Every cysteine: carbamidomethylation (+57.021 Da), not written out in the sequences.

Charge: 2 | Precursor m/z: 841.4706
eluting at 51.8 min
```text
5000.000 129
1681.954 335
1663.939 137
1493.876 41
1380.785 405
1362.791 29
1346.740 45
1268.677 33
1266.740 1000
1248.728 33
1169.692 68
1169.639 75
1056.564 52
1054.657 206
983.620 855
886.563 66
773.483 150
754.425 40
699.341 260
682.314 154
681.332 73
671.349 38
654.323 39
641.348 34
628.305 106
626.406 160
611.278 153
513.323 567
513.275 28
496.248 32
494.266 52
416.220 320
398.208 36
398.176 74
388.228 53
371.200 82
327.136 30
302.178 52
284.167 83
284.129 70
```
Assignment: STLNPDAPLFIPAAVR
Certainty: 0.99
Other contenders: none
Modifications: none
Calculated monoisotopic mass: 1680.9199 Da
Mass error: +4.0 ppm
Matched intensity: 90%
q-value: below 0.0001
Neutral mass: 1680.927 Da
Identified fragments:
```text
5000.000 129 <?>
1681.954 335 <prec>
1663.939 137 <?>
1493.876 41 <y14>
1380.785 405 <y13>
1362.791 29 <?>
1346.740 45 <?>
1268.677 33 <?>
1266.740 1000 <y12>
1248.728 33 <y12-H2O>
1169.692 68 <y11>
1169.639 75 <b11>
1056.564 52 <?>
1054.657 206 <y10>
983.620 855 <y9>
886.563 66 <y8>
773.483 150 <y7>
754.425 40 <?>
699.341 260 <b7>
682.314 154 <b7-NH3>
681.332 73 <b7-H2O>
671.349 38 <a7>
654.323 39 <?>
641.348 34 <?>
628.305 106 <b6>
626.406 160 <y6>
611.278 153 <b6-NH3>
513.323 567 <y5>
513.275 28 <b5>
496.248 32 <b5-NH3>
494.266 52 <int PDAPL>
416.220 320 <b4>
398.208 36 <b4-H2O>
398.176 74 <int NPDA>
388.228 53 <a4>
371.200 82 <?>
327.136 30 <int NPD>
302.178 52 <b3>
284.167 83 <b3-H2O>
284.129 70 <int PDA>
```

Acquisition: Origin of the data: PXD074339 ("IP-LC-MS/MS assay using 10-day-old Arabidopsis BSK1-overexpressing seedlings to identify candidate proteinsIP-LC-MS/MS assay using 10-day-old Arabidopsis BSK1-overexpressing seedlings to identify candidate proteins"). The specimen is from Arabidopsis thaliana. Recorded for this sample: material: seedlings; time: 10 days; extract: anti-GFP immunoprecipitation. Proteins were digested with trypsin. The mass spectrometer used was timsTOF Pro, with CID as the fragmentation method.